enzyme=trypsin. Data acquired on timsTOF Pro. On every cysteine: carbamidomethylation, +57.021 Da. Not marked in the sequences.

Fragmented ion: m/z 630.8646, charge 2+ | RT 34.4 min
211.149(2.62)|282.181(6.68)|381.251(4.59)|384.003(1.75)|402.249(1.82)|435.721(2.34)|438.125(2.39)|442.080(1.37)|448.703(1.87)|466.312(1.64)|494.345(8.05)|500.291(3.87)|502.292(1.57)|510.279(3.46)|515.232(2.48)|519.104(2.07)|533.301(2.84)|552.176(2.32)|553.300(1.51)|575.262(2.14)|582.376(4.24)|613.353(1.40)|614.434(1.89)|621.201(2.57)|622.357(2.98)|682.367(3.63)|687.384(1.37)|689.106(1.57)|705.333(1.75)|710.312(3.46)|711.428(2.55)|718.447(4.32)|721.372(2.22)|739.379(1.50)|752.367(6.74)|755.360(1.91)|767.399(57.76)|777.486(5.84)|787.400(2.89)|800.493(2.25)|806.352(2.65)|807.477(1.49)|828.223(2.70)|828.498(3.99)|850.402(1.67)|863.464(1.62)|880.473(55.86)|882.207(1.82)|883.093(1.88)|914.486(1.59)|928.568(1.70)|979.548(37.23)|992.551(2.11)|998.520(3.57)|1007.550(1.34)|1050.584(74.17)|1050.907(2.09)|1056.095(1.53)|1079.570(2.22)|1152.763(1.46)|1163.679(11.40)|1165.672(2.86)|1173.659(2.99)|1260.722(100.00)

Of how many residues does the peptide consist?
Length: 12 residues.

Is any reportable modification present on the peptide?
No.

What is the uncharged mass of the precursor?
It comes to 1259.715 Da, via (m/z − 1.00728) × 2.

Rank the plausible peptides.
PIAVISFVTGEK (99%)

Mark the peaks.
| m/z | ion |
|---|---|
| 282.181 | b3 |
| 381.251 | b4 |
| 533.301 | y5 |
| 622.357 | precursor-NH3(2+) |
| 767.399 | y7 |
| 863.464 | y8-NH3 |
| 880.473 | y8 |
| 928.568 | b9 |
| 979.548 | y9 |
| 1050.584 | y10 |
| 1163.679 | y11 |
| 1260.722 | precursor |